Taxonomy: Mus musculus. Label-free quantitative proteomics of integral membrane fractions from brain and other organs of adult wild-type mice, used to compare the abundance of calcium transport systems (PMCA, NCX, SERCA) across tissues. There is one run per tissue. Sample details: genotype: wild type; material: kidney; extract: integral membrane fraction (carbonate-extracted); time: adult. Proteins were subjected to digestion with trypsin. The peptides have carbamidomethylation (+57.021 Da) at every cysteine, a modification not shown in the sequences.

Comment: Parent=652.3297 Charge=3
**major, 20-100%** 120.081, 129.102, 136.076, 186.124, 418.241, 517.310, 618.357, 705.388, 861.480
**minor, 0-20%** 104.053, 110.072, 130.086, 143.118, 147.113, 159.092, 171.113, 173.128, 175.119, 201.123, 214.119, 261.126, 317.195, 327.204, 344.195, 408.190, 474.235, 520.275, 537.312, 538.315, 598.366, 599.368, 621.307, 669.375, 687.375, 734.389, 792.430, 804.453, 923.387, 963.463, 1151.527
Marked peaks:
  104.053 imm M
  120.081 imm F
  143.118 int(LG-28)
  171.113 int(LG)
  173.128 int(TV-28)
  175.119 y1
  186.124 a2
  201.123 int(TV)
  214.119 b2
  261.126 int(IM[+15.9949])
  317.195 y3
  327.204 b3
  344.195 y7-18^2
  418.241 y4
  474.235 b4
  517.310 y5
  618.357 y6
  621.307 b5
  687.375 y7-18
  705.388 y7
  734.389 b6
  804.453 y8
  861.480 y9
  963.463 b9
  1151.527 b11
Suggested sequence: NVIM[+15.9949]FLGDGMGVSTVTAAR
Confidence: 99%
PTMs: oxidation on M4 | Chemical formula: C83H139N23O27S2 | Theoretical neutral mass: 1953.9652 Da | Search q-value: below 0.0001 | Order not shown by the fragments: N1-V2, G7-G9